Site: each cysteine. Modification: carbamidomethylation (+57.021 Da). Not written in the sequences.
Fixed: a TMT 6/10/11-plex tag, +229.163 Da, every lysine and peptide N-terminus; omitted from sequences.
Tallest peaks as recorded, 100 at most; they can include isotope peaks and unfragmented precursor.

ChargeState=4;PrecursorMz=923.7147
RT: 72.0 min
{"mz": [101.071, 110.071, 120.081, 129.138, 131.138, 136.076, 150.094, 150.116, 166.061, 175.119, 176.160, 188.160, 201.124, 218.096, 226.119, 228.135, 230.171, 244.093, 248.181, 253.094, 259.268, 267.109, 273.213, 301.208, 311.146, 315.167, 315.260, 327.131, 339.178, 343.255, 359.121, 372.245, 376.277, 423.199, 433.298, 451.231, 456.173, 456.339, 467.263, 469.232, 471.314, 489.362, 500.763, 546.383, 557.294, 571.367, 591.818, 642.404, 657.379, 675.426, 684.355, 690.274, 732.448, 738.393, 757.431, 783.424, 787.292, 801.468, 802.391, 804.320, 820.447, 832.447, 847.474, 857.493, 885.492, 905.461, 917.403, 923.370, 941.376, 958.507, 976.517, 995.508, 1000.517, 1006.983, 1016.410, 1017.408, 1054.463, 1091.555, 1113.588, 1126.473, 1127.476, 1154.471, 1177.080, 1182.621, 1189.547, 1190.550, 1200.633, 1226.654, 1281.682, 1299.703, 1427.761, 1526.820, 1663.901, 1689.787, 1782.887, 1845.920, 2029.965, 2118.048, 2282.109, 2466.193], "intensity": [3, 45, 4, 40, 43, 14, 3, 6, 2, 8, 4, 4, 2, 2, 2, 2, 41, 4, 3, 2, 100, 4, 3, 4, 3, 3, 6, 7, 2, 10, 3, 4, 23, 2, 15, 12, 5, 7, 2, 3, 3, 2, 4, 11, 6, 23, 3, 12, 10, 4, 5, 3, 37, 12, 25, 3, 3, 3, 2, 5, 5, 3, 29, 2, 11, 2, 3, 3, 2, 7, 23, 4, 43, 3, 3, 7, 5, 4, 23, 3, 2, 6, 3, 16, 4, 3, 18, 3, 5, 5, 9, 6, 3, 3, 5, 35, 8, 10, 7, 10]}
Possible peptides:
1) ILDADQDLSVQVHPNDEYANIHENGELGK 90%
Modifications: only the fixed ones
Elemental formula: C154[13C]8H253N41[15N]2O55
Calculated monoisotopic mass: 3690.8531 Da
Error: -6.3 ppm
Matched intensity: 55%
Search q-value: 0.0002
From protein: Mannose-6-phosphate isomerase ManA (manA, O31646)
Position in protein: 85-113
Protein's organism: Bacillus subtilis
Stretches of unproven order: L8-S9, P14-D16, E17-Y18, N20-N24
Ion assignments:
- 376.277: y1+
- 433.298: y2+
- 546.383: y3+
- 675.426: y4+
- 732.448: y5+
- 343.255: b1+
- 456.339: b2+
- 571.367: b3+
- 642.404: b4+
- 757.431: b5+
- 885.492: b6+
- 1000.517: b7+
- 1200.633: b9+
- 1299.703: b10+
- 1427.761: b11+
- 1526.820: b12+
- 1663.901: b13+
- 832.447: b13++
- 995.508: b16++
- 2282.109: b18+
- 1177.080: b19++
- 958.507: y7-NH3+
- 1182.621: b9-H2O+
- 1281.682: b10-H2O+
- 315.260: a1+
- 857.493: a6+
- 201.124: internal LS
- 228.135: internal VQ
- 244.093: internal DQ
- 267.109: internal HE
- 315.167: internal SVQ
- 327.131: internal PND
- 359.121: internal DQD
- 456.173: internal PNDE
- 690.274: internal PNDEYA
- 101.071: Q immonium
- 110.071: H immonium
- 136.076: Y immonium
- 230.171: whole tag
- 129.138: reporter ion
- 131.138: reporter ion

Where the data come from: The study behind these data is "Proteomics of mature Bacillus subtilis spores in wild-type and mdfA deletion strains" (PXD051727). The biological source of the sample is Bacillus subtilis PY79. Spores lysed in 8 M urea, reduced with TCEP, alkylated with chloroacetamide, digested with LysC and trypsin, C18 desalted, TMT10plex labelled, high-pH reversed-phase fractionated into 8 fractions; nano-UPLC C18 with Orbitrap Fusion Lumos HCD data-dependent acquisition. Conditions of this sample: strain: PY79; material: mature spores; extract: high pH reversed-phase peptide fraction; fraction: 2. Digestion protease: trypsin.